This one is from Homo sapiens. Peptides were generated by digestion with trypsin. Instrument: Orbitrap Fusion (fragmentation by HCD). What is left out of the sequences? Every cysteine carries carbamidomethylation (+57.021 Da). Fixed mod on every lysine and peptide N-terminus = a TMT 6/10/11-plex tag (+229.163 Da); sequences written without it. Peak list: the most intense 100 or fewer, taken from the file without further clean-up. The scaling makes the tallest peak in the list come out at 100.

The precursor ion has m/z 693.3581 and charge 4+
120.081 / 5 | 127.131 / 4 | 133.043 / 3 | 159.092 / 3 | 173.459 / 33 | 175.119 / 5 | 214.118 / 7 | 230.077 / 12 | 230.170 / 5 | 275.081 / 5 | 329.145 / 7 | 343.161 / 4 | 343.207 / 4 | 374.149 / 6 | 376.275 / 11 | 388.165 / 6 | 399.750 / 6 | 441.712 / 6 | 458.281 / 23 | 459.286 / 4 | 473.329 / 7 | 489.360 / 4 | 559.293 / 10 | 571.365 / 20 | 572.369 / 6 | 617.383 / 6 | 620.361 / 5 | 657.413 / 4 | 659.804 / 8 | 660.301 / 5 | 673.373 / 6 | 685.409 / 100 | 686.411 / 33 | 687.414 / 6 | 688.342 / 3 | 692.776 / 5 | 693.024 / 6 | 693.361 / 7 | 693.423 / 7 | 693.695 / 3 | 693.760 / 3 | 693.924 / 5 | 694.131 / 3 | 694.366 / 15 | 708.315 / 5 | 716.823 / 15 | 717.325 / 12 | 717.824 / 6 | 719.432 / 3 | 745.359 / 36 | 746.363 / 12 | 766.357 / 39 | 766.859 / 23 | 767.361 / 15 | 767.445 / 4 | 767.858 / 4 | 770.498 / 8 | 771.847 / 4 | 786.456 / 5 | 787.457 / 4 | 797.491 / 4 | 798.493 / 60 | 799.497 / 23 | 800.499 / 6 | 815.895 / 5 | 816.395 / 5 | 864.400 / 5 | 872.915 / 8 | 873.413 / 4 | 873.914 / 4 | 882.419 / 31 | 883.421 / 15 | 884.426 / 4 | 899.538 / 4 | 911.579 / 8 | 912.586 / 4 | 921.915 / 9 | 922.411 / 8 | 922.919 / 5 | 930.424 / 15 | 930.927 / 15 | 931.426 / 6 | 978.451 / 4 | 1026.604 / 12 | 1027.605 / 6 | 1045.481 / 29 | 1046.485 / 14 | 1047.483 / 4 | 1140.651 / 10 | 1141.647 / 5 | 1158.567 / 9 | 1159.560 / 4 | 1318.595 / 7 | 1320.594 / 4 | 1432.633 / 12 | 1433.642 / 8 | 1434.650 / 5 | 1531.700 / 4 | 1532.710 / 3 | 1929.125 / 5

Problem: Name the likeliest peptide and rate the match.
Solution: LDINLLDNVVNCLYHGEGAQQR (99%)

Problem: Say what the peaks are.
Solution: 685.409 is b4; 798.493 is b5; 766.357 is y13^2+; 745.359 is y7; 686.411 is b4 isotope; 882.419 is y8; 1045.481 is y9; 458.281 is b2; 766.859 is y13^2+ isotope; 799.497 is b5 isotope; 571.365 is b3; 930.424 is y16^2+; 930.927 is y16^2+ isotope; 767.361 is y13^2+ 2nd isotope; 883.421 is y8 isotope; 716.823 is y12^2+; 1046.485 is y9 isotope; 746.363 is y7 isotope; 230.077 is int DN; 1026.604 is b7; 1432.633 is y12; 717.325 is y12^2+ isotope; 1140.651 is b8; 559.293 is y5; 1158.567 is y10; 921.915 is y16-NH3^2+; 770.498 is a5; 911.579 is b6; 659.804 is y11^2+; 872.915 is y15^2+; 1433.642 is y12 isotope; 922.411 is y16-NH3^2+ isotope; 693.361 is prec^4+; 329.145 is int DNV; 1318.595 is y11; 214.118 is int NV; 441.712 is y8^2+; 374.149 is int VNC; 717.824 is y12^2+ 2nd isotope; 1027.605 is b7 isotope; 687.414 is b4 2nd isotope; 931.426 is y16^2+ 2nd isotope; 388.165 is int NCL; 800.499 is b5 2nd isotope; 572.369 is b3 isotope; 815.895 is y14^2+; 230.170 is whole tag; 275.081 is int NC; 1434.650 is y12 2nd isotope; 922.919 is y16-NH3^2+ 2nd isotope; 816.395 is y14^2+ isotope; 708.315 is y12-NH3^2+; 175.119 is y1; 1141.647 is b8 isotope; 660.301 is y11^2+ isotope; 864.400 is y8-H2O; 1531.700 is y13; 767.858 is y13^2+ 3rd isotope; 343.161 is int DIN; 873.413 is y15^2+ isotope; 978.451 is y17-NH3^2+; 657.413 is a4; 873.914 is y15^2+ 2nd isotope; 127.131 is reporter ion; 884.426 is y8 2nd isotope; 912.586 is b6 isotope; 459.286 is b2 isotope; 1047.483 is y9 2nd isotope; 133.043 is imm. C(cam); 688.342 is y6; 1532.710 is y13 isotope